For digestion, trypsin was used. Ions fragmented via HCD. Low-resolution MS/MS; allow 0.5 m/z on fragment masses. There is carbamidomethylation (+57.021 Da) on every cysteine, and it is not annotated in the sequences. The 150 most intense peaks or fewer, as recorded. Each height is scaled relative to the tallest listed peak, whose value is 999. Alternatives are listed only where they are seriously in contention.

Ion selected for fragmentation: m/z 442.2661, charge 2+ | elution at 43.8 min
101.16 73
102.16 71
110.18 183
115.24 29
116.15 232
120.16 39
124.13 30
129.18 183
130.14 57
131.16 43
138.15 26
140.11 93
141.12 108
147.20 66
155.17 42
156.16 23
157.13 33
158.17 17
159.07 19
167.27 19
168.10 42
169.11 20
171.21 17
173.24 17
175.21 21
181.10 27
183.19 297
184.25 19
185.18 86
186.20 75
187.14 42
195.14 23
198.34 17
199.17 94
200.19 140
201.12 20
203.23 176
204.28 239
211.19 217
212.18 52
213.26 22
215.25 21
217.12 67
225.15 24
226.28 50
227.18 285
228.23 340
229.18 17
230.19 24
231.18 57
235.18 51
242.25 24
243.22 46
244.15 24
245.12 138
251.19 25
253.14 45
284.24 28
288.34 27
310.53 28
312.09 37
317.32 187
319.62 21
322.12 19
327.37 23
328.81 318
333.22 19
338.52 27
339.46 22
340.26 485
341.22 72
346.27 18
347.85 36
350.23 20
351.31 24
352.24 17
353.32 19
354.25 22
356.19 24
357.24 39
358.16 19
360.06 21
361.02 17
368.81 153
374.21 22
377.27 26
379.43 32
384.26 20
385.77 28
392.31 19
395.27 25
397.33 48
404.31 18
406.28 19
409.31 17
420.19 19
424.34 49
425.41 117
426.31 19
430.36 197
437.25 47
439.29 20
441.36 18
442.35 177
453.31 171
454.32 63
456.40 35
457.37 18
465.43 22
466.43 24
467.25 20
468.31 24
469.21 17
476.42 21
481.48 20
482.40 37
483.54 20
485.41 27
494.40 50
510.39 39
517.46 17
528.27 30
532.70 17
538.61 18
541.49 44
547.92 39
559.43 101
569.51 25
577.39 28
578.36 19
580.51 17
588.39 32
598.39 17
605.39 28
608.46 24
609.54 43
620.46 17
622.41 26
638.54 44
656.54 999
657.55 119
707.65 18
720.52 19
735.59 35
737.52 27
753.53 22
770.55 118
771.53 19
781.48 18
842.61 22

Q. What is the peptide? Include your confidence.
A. INPELIGK
Confidence: 99%
Not ruled out: none close

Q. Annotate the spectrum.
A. 129.18 y1-H2O | 147.20 y1 | 200.19 a2 | 204.28 y2 | 211.19 b2-NH3 | 228.23 b2 | 317.32 y3 | 328.81 y6 2+ | 430.36 y4 | 437.25 b4-NH3 | 559.43 y5 | 656.54 y6 | 657.55 y6 isotope | 737.52 b7 | 753.53 y7-NH3 | 770.55 y7 | 771.53 y7 isotope

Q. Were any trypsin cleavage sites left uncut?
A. None.

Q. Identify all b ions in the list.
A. b2 and b7.

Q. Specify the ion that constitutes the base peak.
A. Ion y6 is the peak at m/z 656.54: the last 6 residues (PELIGK), charge 1+.